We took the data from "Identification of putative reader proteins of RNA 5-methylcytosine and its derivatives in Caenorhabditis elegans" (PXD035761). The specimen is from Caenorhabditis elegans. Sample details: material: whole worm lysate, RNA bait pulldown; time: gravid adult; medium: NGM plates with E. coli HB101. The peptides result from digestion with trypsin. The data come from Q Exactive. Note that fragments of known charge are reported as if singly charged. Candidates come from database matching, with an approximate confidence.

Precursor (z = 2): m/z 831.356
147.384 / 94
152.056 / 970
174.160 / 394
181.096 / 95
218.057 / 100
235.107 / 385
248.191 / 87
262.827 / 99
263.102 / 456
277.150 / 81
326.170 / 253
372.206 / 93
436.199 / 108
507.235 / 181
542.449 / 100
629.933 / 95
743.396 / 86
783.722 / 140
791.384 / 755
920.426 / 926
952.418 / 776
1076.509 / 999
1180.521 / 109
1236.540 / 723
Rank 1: DFYC[Carbamidomethyl]GVEGNLAC[Carbamidomethyl]TR
Assignment confidence: high, 99%
PTMs: carbamidomethylation on C4 and carbamidomethylation on C12
Cleavages seen: 7 of 13
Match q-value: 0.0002
Precursor neutral mass: 1660.697 Da
Stretches of unproven order: D1-F2, G5-V6, G8-L10, C12-R14
Peak labels:
1076.509	y10
920.426	y8
791.384	y7
1236.540	y11
263.102	b2
235.107	a2
507.235	y4
436.199	y3